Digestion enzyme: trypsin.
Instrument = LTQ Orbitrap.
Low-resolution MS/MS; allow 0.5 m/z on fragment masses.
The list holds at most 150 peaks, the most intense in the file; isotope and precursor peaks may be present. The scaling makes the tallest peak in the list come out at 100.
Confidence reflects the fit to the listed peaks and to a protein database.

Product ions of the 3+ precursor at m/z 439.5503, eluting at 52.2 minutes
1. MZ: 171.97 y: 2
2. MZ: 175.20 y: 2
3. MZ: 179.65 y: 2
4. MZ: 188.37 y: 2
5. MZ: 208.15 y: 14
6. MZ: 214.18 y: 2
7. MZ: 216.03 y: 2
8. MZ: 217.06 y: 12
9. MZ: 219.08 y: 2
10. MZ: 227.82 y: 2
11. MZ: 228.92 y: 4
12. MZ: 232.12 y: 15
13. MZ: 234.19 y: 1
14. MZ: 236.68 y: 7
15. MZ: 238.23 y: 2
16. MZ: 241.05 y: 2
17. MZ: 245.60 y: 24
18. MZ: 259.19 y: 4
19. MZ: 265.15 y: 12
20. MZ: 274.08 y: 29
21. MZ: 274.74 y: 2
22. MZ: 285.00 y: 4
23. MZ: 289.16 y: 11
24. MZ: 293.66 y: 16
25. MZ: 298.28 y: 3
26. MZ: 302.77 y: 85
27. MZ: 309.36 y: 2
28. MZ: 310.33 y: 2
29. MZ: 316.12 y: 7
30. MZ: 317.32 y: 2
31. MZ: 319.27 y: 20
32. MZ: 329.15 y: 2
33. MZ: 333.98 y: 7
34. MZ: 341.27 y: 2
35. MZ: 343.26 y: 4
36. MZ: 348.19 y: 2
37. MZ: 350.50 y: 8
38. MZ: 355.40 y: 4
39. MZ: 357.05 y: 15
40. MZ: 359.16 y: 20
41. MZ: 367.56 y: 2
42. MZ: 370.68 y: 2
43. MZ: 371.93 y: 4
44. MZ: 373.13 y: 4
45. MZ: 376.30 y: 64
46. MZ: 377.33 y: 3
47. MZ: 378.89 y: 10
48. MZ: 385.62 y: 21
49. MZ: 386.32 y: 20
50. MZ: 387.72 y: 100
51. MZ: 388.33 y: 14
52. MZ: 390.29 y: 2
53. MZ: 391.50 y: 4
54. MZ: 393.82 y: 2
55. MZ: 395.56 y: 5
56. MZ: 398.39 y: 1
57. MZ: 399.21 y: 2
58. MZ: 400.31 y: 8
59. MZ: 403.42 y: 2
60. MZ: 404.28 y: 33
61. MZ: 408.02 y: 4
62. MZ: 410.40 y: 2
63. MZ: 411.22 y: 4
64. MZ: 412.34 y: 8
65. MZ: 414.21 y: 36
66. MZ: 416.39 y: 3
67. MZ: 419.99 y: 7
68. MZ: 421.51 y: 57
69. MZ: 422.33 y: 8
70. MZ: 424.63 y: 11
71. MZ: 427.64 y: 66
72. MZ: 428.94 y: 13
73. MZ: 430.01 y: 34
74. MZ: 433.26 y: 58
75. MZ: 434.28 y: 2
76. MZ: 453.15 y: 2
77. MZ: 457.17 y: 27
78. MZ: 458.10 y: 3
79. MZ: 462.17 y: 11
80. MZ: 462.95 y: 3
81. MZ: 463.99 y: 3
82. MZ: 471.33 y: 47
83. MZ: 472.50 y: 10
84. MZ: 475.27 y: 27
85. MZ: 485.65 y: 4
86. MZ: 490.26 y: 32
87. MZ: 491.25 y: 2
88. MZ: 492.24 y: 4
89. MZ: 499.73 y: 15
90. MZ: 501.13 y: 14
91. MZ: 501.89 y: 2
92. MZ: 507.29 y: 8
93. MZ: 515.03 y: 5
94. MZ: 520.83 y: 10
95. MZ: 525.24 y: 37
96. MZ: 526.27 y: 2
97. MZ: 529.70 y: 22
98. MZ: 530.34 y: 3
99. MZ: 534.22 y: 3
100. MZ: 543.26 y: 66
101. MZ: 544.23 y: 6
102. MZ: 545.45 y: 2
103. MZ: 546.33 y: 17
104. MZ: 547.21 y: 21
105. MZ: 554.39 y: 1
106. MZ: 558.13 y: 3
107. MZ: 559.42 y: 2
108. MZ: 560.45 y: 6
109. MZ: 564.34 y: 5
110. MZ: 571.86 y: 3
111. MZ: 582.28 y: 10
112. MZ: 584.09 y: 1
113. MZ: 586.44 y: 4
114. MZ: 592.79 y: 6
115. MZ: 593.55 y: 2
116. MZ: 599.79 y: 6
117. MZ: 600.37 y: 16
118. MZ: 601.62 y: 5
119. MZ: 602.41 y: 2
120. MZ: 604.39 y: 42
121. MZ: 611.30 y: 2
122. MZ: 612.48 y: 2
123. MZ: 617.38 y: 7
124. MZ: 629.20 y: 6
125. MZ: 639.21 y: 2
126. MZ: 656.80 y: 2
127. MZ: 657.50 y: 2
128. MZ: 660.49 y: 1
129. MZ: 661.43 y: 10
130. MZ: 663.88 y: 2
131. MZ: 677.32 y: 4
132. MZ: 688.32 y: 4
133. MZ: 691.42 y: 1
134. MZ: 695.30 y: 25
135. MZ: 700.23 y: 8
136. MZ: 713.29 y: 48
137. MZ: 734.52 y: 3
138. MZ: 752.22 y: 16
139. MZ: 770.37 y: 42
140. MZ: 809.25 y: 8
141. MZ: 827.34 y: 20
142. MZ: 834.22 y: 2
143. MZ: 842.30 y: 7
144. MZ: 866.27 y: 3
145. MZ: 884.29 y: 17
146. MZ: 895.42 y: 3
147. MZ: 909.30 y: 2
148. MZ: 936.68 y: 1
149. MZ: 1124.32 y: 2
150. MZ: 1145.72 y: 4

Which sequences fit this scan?
GGGSGGGLGLGGGGGSGR
ID confidence: 99%

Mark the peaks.
m/z 232.12: y2
m/z 245.60: y6++
m/z 259.19: b4
m/z 302.77: y8++
m/z 316.12: b5
m/z 319.27: y3
m/z 357.05: b10++
m/z 359.16: y9++ or y4-NH3
m/z 373.13: b6
m/z 376.30: y4
m/z 377.33: y4 isotope
m/z 385.62: b11++
m/z 387.72: y10++
m/z 414.21: b12++
m/z 433.26: y5
m/z 434.28: y5 isotope
m/z 471.33: b14++
m/z 490.26: y6
m/z 491.25: y6 isotope
m/z 499.73: b15++
m/z 501.13: y13++
m/z 520.83: y14-H2O++
m/z 525.24: b8-H2O
m/z 526.27: b8-H2O isotope
m/z 529.70: y14++
m/z 543.26: b8 or b16++
m/z 547.21: y7
m/z 582.28: b9-H2O
m/z 600.37: b9
m/z 604.39: y8
m/z 695.30: b10-H2O
m/z 713.29: b10
m/z 770.37: b11
m/z 827.34: b12
m/z 884.29: b13

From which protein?
Spider silk-constituting element SpiCE-NMi1 (SpiCE-NMi1, A0A8X6WI55), residues 1060 to 1077.

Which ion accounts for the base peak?
That peak, m/z 387.72, is y10++: the last 10 residues (GLGGGGGSGR), charge 2+.